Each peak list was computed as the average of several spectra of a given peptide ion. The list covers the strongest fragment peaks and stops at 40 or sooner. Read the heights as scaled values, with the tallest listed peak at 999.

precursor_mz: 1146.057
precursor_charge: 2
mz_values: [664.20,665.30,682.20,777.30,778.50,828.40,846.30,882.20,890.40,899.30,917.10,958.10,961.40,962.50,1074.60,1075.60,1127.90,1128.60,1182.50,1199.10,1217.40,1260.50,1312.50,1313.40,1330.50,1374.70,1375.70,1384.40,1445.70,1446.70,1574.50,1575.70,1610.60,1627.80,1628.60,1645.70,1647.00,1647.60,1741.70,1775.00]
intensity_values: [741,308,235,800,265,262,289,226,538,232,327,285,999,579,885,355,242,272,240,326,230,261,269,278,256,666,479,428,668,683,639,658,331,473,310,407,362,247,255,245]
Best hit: NDEGTEAEANSVIALLMLDSAK (prob. 99%)
Modified residues: none
Share of listed intensity explained: 79%
Species: Escherichia coli
Labelled peaks: y6 664.20, y6 iso1 665.30, y7 777.30, b8-H2O 828.40, b8 846.30, y8 890.40, b9-H2O 899.30, b9 917.10, y19-H2O 2+ 958.10, y9 961.40, y9 iso1 962.50, y10 1074.60, y10 iso1 1075.60, b12 1217.40, y12 1260.50, b13-H2O 1312.50, b13-NH3 1313.40, b13 1330.50, y13 1374.70, y13 iso1 1375.70, y14 1445.70, y14 iso1 1446.70, y15 1574.50, y15 iso1 1575.70, b16 1627.80, y16 1645.70, b17-NH3 1741.70, y17 1775.00

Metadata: Derived from Escherichia coli. Fragmented using CID. Fragment tolerance: 0.5 m/z.